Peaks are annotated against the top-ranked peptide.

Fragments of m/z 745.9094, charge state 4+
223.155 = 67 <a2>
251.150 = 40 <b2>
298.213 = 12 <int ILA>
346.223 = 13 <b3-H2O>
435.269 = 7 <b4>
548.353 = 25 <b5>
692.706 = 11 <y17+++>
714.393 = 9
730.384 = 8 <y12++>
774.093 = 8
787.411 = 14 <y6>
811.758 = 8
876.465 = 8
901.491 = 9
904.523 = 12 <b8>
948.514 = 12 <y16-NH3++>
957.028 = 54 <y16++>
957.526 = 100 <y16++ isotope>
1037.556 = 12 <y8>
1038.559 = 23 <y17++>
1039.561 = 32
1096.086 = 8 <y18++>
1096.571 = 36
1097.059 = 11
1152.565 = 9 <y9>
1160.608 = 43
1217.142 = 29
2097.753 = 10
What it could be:
1) HILAILQDYPSLRPPIDHLC(cam)ELLPR isolated at M+1 (confidence 80%)
2) HILAILQ(deam)DYPSLRPPIDHLC(cam)ELLPR (confidence 5%)
Precursor neutral mass: 2979.608 Da (M+1 peak)

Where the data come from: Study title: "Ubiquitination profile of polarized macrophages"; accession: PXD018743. Organism(s): Mus musculus. Sample details: material: macrophages; treatment: interleukin-4; extract: K-ε-GG ubiquitin remnant peptide enrichment. Peptides were generated by digestion with trypsin. Recorded with HCD fragmentation (instrument: Q Exactive).